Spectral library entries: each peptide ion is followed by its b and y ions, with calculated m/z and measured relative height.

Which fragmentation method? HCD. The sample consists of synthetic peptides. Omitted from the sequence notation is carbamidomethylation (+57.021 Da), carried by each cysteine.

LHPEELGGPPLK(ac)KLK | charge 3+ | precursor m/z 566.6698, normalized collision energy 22
251.150	25	b2
433.297	2	y7^2+
724.430	100	y13^2+
768.534	2	y6
833.415	2	b8

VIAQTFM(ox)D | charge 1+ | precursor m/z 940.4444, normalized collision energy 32
213.160	44	b2
281.080	100	y2
284.197	17	b3
412.255	11	b4
428.149	39	y3
513.303	16	b5
529.196	21	y4
657.255	7	y5
660.372	6	b6
728.292	4	y6

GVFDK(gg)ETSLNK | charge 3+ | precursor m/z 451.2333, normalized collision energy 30
147.113	47	y1
157.097	58	b2
231.140	2	y4^2+
261.156	77	y2
281.663	2	y5^2+
374.240	28	y3
461.272	68	y4
467.254	42	y7^2+
524.767	30	y8^2+
546.272	3	b9^2+
562.320	100	y5
598.301	71	y9^2+
661.330	3	b5
691.362	72	y6
790.373	4	b6
933.500	22	y7
1048.527	24	y8

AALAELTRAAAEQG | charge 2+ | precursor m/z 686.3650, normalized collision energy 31
143.081	8	b2
256.166	44	b3
327.203	18	b4
456.245	21	b5
569.329	6	b6
670.377	5	b7
702.353	56	y7
803.401	100	y8
916.485	53	y9
1045.527	43	y10
1116.564	30	y11
1229.648	2	y12

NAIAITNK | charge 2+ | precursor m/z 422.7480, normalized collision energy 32
147.113	23	y1
186.087	58	b2
261.156	39	y2
299.171	30	b3
362.203	67	y3
370.208	2	b4
475.287	28	y4
546.325	100	y5
659.409	45	y6
730.446	5	y7

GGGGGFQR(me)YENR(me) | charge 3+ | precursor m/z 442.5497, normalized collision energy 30
115.050	30	b2
172.072	7	b3
189.135	7	y1
229.093	2	b4
303.178	15	y2
383.204	12	y5^2+
432.220	3	y3
447.233	51	y6^2+
520.767	32	y7^2+
549.278	65	y8^2+
577.789	78	y9^2+
595.283	9	y4
606.299	100	y10^2+
634.810	5	y11^2+
1023.464	3	b10

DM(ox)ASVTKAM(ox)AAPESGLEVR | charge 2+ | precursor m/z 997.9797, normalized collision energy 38
175.119	38	y1
263.070	69	b2
274.187	51	y2
334.107	40	b3
403.230	5	y3
421.139	22	b4
516.314	3	y4
520.207	2	b5
573.336	13	y5
621.255	3	b6
660.367	33	y6
687.856	7	y13^2+
738.380	13	y14^2+
789.410	5	y7
820.387	5	b8
886.463	100	y8
940.466	3	y18^2+
957.500	47	y9
1028.537	50	y10
1175.573	9	y11
1246.610	10	y12
1374.705	4	y13

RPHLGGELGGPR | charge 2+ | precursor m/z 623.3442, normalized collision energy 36
175.119	24	y1
254.161	21	b2
374.198	13	b7^2+
496.767	45	y10^2+
499.299	51	y5
742.384	44	y8
747.390	32	b7
855.468	54	y9
860.474	19	b8
917.495	16	b9
974.517	41	b10
992.527	47	y10
1089.580	100	y11

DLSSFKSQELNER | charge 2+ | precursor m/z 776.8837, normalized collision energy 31
175.119	35	y1
229.118	32	b2
304.162	11	y2
316.150	13	b3
418.204	25	y3
502.262	18	y8^2+
531.289	17	y4
575.796	9	y9^2+
619.312	20	y10^2+
660.331	10	y5
662.828	24	y11^2+
719.370	22	y12^2+
788.390	14	y6
875.422	100	y7
1003.517	42	y8
1150.585	15	y9
1237.617	12	y10
1324.649	14	y11

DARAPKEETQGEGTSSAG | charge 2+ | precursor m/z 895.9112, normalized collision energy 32
147.076	14	y2
187.071	14	b2
234.108	23	y3
321.140	18	y4
343.172	82	b3
414.210	100	b4
479.210	17	y6
639.357	50	b6
656.810	37	b12^2+
665.274	35	y8
685.321	42	b13^2+
735.845	34	b14^2+
768.400	57	b7
779.361	28	b15^2+
822.877	22	b16^2+
838.398	60	y17^2+
858.395	24	b17^2+
897.442	56	b8
998.490	31	b9
1126.549	52	b10
1183.570	20	b11
1312.613	33	b12